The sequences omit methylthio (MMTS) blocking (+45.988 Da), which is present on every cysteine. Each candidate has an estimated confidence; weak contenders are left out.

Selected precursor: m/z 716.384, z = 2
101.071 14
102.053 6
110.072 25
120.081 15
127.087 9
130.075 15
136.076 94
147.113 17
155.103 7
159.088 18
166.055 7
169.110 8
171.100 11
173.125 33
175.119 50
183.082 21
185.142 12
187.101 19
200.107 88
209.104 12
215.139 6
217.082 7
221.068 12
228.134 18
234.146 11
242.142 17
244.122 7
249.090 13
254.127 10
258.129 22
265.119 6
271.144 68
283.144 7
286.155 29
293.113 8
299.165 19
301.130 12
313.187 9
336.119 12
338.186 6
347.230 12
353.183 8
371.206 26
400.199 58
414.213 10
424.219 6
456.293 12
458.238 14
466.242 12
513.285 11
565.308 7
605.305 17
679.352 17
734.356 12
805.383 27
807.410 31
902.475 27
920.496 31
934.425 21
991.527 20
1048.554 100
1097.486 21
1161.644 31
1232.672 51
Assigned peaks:
101.071: immonium Q
136.076: immonium Y
175.119: y1
271.144: b3
313.187: internal-QAL
338.186: y2
424.219: b5-NH3
466.242: y3
565.308: y4
679.352: y5
807.410: y6
920.496: y7
991.527: y8
1048.554: y9
1161.644: y10
1232.672: y11
First choice: AQALGALQNVQYR
Estimated probability: 0.90
Calculated monoisotopic mass: 1430.7630 Da | Protein match: Collagen alpha-1(XII) chain (COL12A1, P13944) | Taxon: Gallus gallus | Observed mass: 1430.753 Da | Residues whose order the peaks leave open: A1-Q2

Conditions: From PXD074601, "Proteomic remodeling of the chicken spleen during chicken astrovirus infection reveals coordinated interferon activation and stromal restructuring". Biological source: Gallus gallus. Digestion: trypsin. Spectra were acquired on Q Exactive.